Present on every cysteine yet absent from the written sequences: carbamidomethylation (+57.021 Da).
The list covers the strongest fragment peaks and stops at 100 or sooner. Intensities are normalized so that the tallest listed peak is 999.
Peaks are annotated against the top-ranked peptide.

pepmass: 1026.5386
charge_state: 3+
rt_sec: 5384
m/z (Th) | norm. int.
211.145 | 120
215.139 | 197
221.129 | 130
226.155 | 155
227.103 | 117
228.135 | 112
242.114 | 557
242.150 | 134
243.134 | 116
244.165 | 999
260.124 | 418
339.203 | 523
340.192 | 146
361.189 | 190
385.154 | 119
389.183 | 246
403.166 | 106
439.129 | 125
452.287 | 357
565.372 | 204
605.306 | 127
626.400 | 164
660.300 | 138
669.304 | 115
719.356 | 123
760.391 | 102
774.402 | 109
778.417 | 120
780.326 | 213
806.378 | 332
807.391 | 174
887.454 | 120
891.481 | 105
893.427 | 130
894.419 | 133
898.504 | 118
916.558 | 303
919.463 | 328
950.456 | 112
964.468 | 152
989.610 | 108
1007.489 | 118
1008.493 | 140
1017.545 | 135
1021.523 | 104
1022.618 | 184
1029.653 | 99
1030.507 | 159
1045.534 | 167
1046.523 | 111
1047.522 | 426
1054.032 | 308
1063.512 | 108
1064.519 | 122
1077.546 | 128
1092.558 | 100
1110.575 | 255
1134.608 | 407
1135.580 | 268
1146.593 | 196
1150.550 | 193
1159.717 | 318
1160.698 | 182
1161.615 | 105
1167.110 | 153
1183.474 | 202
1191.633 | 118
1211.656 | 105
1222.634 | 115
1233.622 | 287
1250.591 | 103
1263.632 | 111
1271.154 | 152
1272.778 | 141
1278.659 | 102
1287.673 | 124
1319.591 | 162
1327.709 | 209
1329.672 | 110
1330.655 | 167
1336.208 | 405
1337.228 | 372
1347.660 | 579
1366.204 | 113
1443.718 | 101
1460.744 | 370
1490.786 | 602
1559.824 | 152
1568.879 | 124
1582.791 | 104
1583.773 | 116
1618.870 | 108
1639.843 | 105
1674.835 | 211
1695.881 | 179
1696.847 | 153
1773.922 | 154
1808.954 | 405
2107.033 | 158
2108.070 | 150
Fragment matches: 242.114 [b3-H2O]; 260.124 [b3]; 339.203 [internal-PLQ]; 389.183 [b4-H2O]; 452.287 [internal-PLQL]; 565.372 [internal-PLQLL]; 605.306 [y5]; 719.356 [y6]; 806.378 [y7]; 887.454 [y16^2]; 919.463 [y8]; 1030.507 [y9-NH3]; 1047.522 [y9]; 1054.032 [y19^2]; 1110.575 [y20^2]; 1146.593 [y10]; 1167.110 [y21^2]; 1222.634 [y22-NH3^2]; 1233.622 [y11]; 1278.659 [y23-H2O^2]; 1287.673 [y23^2]; 1327.709 [y24-NH3^2]; 1329.672 [y12-H2O]; 1330.655 [y12-NH3]; 1336.208 [y24^2]; 1347.660 [y12]; 1443.718 [y13-NH3]; 1460.744 [y13]; 1559.824 [y14]; 1674.835 [y15]; 1773.922 [y16]; 2107.033 [y19]
What it could be:
- SATFPLQLLGFEVDVINSVQLSNHTGYK [99%]
Modified residues: none
Mass error: +2.3 ppm
Explained intensity: 41%
Organism: Nasonia vitripennis
Measured neutral mass: 3076.594 Da
Probable co-eluting peptide: EICYDVLGLLDKYLIPK (2+), giving 243.134 [b2]; 244.165 [y2]; 403.166 [b3]; 780.326 [b6]; 1063.512 [b9]; 1582.791 [b13]; 1808.954 [b15]

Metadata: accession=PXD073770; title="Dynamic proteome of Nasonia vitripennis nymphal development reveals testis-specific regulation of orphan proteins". The sample material stems from Nasonia vitripennis. Enzyme: trypsin. The experiment used Q Exactive HF as its mass spectrometer.